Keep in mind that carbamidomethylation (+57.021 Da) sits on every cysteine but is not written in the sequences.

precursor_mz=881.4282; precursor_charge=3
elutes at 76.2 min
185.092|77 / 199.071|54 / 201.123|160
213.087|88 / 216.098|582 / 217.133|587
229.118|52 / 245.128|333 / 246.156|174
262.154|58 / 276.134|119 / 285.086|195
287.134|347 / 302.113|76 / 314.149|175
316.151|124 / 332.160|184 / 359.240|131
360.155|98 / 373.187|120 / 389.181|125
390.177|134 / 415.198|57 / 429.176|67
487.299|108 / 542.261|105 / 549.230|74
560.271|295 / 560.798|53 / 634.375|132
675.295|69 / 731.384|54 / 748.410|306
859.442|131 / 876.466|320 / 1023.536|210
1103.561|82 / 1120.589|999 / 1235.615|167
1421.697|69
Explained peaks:
m/z 246.156: y2 +AR
m/z 359.240: y3 +L
m/z 487.299: y4 +Q
m/z 748.410: y6 +NF
m/z 876.466: y7 +Q
m/z 1023.536: y8 +F
m/z 1120.589: y9 +P
m/z 560.798: y9^2+
m/z 1235.615: y10 +D
m/z 1421.697: y11 +W
m/z 216.098: b2 +TN
m/z 287.134: b3 +A
m/z 549.230: b5 +FD
m/z 731.384: y6-17
m/z 859.442: y7-17
m/z 1103.561: y9-17
m/z 199.071: b2-17
m/z 185.092: DP-28 internal
m/z 201.123: SL internal
m/z 213.087: DP internal
m/z 217.133: PF-28 internal
m/z 229.118: LD internal
m/z 245.128: PF internal
m/z 276.134: FQ internal
m/z 302.113: WD internal
m/z 314.149: PFS-18 internal
m/z 316.151: SLD internal
m/z 332.160: PFS internal
m/z 360.155: FDP internal
m/z 373.187: PFQ internal
m/z 390.177: FQN internal
m/z 415.198: DLW internal
m/z 560.271: PFSLD internal
Possible identities:
1. TNAFDPFSLDLWDPFQNFQLAR	confident
Formula: C124H172N30O35
Theoretical neutral mass: 2641.2601 Da
Error: +1.0 ppm
Measured neutral mass: 2641.263 Da
Order not shown by the fragments: T1-N2, F4-D5, P6-L11, N17-F18, A21-R22

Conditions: The protease here was trypsin. The data were collected using HCD fragmentation.